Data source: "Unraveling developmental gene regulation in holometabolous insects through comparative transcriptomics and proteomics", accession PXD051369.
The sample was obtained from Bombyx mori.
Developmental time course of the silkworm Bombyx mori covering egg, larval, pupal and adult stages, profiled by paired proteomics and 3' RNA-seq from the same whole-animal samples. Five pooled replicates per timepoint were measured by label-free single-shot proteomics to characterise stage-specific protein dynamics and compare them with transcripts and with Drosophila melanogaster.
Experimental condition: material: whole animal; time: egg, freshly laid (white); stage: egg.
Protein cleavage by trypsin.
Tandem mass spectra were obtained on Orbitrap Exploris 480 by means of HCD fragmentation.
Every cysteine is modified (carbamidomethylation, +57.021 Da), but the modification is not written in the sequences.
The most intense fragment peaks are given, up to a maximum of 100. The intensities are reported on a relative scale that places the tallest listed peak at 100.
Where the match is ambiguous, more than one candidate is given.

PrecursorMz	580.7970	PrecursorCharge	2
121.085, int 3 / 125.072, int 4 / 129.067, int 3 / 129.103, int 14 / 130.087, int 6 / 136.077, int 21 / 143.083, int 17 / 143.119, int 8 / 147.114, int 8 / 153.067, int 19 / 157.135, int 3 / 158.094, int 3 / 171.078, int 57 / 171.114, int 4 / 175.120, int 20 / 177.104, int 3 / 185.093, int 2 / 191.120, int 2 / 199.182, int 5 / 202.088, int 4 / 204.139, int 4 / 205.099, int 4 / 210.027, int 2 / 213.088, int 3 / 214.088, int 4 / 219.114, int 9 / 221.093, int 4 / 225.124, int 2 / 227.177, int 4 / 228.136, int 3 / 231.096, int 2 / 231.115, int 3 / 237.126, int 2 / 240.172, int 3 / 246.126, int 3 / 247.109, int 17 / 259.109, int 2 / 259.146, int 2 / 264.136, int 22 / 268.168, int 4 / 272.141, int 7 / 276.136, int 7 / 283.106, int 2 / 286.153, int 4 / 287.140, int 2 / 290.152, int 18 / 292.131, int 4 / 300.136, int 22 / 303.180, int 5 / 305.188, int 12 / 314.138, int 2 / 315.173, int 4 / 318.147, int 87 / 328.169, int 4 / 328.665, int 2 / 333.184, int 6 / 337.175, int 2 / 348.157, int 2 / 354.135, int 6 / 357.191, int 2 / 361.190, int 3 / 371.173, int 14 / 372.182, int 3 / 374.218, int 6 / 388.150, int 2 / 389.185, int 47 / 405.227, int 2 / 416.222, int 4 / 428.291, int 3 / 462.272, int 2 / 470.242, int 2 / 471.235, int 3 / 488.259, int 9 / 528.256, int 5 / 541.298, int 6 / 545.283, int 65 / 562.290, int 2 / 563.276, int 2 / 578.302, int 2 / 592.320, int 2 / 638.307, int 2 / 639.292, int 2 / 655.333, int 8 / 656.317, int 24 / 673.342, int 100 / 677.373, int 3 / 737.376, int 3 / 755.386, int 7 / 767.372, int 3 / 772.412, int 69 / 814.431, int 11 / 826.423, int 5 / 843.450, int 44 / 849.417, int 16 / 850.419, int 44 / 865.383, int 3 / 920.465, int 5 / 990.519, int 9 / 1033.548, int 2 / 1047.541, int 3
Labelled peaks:
- y1, 175.120
- y2, 303.180
- y3, 374.218
- y5, 545.283
- y6^2, 337.175
- y7, 772.412
- y8, 843.450
- y9, 990.519
- y10, 1047.541
- b2, 171.078
- b3, 318.147
- b4, 389.185
- b5, 488.259
- b7, 673.342
- y1-NH3, 158.094
- y2-NH3, 286.153
- y3-NH3, 357.191
- y4-NH3, 471.235
- y5-NH3, 528.256
- y6-NH3, 656.317
- y6-NH3^2, 328.665
- y7-NH3, 755.386
- y8-NH3, 826.423
- b2-H2O, 153.067
- b3-H2O, 300.136
- b4-H2O, 371.173
- b5-H2O, 470.242
- a2, 143.083
- a3, 290.152
- a4, 361.190
- internal-AV-CO, 143.119
- internal-AV, 171.114
- internal-GF-CO, 177.104
- internal-FA-CO, 191.120
- internal-GF, 205.099
- internal-FA, 219.114
- internal-VQ, 228.136
- internal-GFA, 276.136
Peptide: (ac)-AGFAVQGNAQR
Probability correct: 90%
Elemental formula: C49H77N17O16
Calculated mass: 1159.5734 Da
Precursor error: +5.2 ppm
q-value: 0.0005
Order not fixed by the main ion series: none